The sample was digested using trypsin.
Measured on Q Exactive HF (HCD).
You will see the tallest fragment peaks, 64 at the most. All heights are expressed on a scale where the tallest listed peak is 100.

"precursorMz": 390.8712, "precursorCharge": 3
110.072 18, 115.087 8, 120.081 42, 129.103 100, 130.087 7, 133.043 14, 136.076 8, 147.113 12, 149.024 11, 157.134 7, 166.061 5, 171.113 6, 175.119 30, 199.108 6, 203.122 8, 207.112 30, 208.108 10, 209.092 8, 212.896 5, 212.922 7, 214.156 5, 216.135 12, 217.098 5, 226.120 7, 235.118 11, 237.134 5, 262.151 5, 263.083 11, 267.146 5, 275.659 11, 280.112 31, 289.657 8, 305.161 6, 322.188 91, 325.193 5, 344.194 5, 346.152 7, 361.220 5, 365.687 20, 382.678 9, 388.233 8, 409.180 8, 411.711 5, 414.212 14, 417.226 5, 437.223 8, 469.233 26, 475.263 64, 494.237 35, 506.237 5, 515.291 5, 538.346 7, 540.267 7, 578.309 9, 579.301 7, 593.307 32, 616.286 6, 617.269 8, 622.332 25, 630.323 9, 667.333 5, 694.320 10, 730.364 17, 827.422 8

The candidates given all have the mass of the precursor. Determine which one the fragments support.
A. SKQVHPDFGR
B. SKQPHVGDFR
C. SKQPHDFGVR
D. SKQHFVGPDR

B: SKQPHVGDFR.

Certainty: 0.99
Ion assignments: 110.072 (immonium H), 120.081 (immonium F), 175.119 (y(1)), 199.108 (b(2)-NH3), 216.135 (b(2)), 226.120 (internal QP), 235.118 (internal PH), 237.134 (internal HV), 289.657 (b(5)++), 305.161 (y(2)-NH3), 322.188 (y(2)), 344.194 (b(3)), 365.687 (y(6)++), 414.212 (y(7)++), 469.233 (y(8)-H2O++), 494.237 (y(4)), 506.237 (internal PHVGD), 578.309 (b(5)), 593.307 (y(5)), 730.364 (y(6)), 827.422 (y(7))